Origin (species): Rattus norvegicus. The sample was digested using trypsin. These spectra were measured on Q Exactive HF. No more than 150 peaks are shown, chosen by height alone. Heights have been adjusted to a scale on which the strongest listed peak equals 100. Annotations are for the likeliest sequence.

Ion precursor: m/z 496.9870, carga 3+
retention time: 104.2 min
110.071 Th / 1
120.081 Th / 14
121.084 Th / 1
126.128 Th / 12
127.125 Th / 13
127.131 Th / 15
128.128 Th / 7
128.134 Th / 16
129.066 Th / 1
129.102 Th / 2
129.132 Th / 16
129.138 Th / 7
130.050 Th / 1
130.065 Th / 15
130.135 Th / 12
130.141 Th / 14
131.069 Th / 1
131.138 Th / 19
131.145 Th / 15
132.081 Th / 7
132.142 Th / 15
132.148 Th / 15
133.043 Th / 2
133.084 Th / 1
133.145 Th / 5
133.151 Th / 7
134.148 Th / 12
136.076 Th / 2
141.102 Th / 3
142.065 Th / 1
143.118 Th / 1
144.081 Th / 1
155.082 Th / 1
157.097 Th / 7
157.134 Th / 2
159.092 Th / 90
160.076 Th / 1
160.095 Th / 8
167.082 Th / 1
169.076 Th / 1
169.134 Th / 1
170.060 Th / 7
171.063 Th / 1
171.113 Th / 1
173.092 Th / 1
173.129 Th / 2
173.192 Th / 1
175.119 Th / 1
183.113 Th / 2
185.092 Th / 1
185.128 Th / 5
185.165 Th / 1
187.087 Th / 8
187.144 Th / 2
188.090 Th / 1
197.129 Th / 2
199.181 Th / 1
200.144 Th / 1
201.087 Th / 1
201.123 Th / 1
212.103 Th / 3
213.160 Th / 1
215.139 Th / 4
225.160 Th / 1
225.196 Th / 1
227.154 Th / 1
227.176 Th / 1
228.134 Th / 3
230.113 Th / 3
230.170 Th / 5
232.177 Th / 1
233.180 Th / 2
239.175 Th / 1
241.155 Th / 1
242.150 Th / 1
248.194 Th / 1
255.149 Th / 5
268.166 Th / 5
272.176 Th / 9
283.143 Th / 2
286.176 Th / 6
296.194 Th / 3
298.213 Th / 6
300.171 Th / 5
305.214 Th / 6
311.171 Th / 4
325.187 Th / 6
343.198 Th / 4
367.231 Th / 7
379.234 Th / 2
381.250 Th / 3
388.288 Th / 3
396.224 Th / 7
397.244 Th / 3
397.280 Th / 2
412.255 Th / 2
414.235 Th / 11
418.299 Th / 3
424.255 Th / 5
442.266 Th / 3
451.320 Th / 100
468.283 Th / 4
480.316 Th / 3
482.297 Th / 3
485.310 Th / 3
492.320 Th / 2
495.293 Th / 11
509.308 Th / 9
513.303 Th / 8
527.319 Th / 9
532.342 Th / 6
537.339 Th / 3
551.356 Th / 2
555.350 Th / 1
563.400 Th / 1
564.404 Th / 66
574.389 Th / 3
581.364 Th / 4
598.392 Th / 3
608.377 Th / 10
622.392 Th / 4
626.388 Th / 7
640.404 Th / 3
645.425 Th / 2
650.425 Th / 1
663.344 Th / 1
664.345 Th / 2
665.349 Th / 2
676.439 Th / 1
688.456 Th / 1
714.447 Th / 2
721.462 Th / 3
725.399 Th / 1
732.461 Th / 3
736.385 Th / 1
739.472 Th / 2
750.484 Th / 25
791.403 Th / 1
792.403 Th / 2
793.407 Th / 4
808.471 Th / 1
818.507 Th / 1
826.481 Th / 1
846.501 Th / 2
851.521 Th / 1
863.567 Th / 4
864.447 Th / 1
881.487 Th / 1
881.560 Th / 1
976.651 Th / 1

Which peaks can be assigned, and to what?
451.320 is y1 +K(+304.21); 564.404 is y2 +L; 750.484 is y3 +W; 863.567 is y4 +L; 976.651 is y5 +L; 157.097 is b2 +VG; 228.134 is b3 +A; 442.266 is b5 +TL; 513.303 is b6 +A; 626.388 is b7 +L; 739.472 is b8 +L; 367.231 is y3-NH3 2+; 480.316 is y5-NH3 2+; 311.171 is b4-H2O; 424.255 is b5-H2O; 495.293 is b6-H2O; 608.377 is b7-H2O; 721.462 is b8-H2O; 485.310 is a6; 598.392 is a7; 129.066 is internal GA; 155.082 is internal AT-H2O; 157.134 is internal LA-CO; 173.092 is internal AT; 185.128 is internal LA; 187.144 is internal TL-CO; 197.129 is internal TL-H2O; 199.181 is internal LL-CO; 212.103 is internal GAT-H2O; 215.139 is internal TL; 227.176 is internal LL; 230.113 is internal GAT; 268.166 is internal ATL-H2O; 272.176 is internal LW-CO; 286.176 is internal ATL; 298.213 is internal LAL; 300.171 is internal LW; 343.198 is internal GATL; 159.092 is imm(W); 305.214 is intact tag; 126.128 is tag reporter; 127.125 is tag reporter; 127.131 is tag reporter; 128.128 is tag reporter; 128.134 is tag reporter; 129.132 is tag reporter; 129.138 is tag reporter; 130.135 is tag reporter; 130.141 is tag reporter; 131.138 is tag reporter; 131.145 is tag reporter; 132.142 is tag reporter; 132.148 is tag reporter; 133.145 is tag reporter; 133.151 is tag reporter; 134.148 is tag reporter; 160.095 is imm(W) M+1

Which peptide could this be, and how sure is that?
VGATLALLWLK(+304.21)
Estimated confidence: 99%
Competing matches: nothing close

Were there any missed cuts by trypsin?
No missed sites.